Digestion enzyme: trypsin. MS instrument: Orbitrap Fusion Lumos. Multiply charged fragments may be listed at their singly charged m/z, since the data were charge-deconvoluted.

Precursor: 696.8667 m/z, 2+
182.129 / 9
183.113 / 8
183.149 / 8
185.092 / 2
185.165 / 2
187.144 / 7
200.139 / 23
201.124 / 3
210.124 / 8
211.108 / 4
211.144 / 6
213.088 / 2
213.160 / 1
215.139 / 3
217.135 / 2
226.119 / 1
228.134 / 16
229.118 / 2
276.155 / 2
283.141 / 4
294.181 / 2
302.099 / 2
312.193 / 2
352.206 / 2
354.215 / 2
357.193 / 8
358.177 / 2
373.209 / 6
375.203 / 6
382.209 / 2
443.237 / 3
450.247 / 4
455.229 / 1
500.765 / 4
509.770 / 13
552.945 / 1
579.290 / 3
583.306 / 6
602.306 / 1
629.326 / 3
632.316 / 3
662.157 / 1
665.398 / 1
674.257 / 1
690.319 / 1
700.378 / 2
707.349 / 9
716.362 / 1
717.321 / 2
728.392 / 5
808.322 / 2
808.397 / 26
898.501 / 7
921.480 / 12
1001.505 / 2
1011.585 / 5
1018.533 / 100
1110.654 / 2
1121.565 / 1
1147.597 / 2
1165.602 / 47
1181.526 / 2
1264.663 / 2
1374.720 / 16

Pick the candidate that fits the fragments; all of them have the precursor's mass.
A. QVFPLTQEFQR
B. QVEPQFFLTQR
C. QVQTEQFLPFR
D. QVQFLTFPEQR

A
b and y ions matched to peaks: 12 for A, 4 for B, 4 for C and 4 for D.

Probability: 99%
Peak annotations: 183.149 (internal PL-CO); 187.144 (internal LT-CO); 200.139 (a2+); 210.124 (b2-H2O+); 211.108 (b2-NH3+); 211.144 (internal PL); 215.139 (internal LT); 228.134 (b2+); 294.181 (internal PLT-H2O); 312.193 (internal PLT); 357.193 (b3-H2O+); 358.177 (b3-NH3+); 375.203 (b3+); 450.247 (y3+); 455.229 (b4-NH3+); 500.765 (y8-H2O++); 509.770 (y8++); 579.290 (y4+); 583.306 (y9++); 690.319 (y5-NH3+); 707.349 (y5+); 716.362 (internal PLTQEF); 808.397 (y6+); 921.480 (y7+); 1001.505 (y8-NH3+); 1018.533 (y8+); 1147.597 (y9-H2O+); 1165.602 (y9+); 1264.663 (y10+)